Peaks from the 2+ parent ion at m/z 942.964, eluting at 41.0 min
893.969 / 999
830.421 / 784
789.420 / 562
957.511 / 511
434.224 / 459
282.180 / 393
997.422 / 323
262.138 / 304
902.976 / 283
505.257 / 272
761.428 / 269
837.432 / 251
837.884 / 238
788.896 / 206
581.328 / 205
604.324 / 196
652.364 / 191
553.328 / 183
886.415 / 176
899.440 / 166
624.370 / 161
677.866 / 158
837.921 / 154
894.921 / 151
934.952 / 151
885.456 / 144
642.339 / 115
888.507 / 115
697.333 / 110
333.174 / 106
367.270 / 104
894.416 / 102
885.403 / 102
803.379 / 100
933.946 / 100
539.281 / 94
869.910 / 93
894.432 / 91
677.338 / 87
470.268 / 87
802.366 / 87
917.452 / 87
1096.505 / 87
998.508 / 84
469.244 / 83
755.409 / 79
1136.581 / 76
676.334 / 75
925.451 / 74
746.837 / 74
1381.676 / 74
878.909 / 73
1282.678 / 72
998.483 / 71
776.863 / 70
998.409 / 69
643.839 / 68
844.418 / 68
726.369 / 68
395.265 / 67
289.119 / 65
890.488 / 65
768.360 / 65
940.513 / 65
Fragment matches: 262.14 [y2 +DK] | 333.17 [y3 +A] | 434.22 [y4 +T] | 505.26 [y5 +A] | 604.32 [y6 +V] | 830.42 [y8 +PE] | 997.42 [y9 +S[+79.9663]] | 1096.51 [y10 +V] | 802.37 [y15^2] | 837.88 [y16^2 +A] | 886.42 [y17^2 +P] | 282.18 [b3 +LPA] | 395.27 [b4 +L] | 581.33 [b6 +GE] | 652.36 [b7 +A] | 789.42 [b8 +H] | 776.86 [b15^2] | 869.91 [b17^2 +AD] | 899.44 [y9-H3PO4] | 998.51 [y10-H3PO4] | 788.90 [y16-H3PO4^2] | 837.43 [y17-H3PO4^2] | 957.51 [b10-H3PO4] | 1282.68 [b13-H3PO4] | 803.38 [b16-H2O^2] | 367.27 [a4] | 553.33 [a6] | 624.37 [a7] | 761.43 [a8] | 893.97 [precursor-H3PO4^2] | 933.95 [precursor-H2O^2] | 539.28 [int. PALGEA]
Suggested sequence: LPALGEAHVS[+79.9663]PEVATADK - very high, 99%
PTMs: phosphorylation on S10
Calculated mass: 1883.9030 Da
Stretches of unproven order: G5-E6, P11-E12

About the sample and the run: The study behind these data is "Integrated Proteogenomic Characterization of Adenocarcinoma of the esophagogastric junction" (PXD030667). In terms of species, the sample is from Homo sapiens. Peptides were generated by digestion with trypsin. Data acquired on autoflex.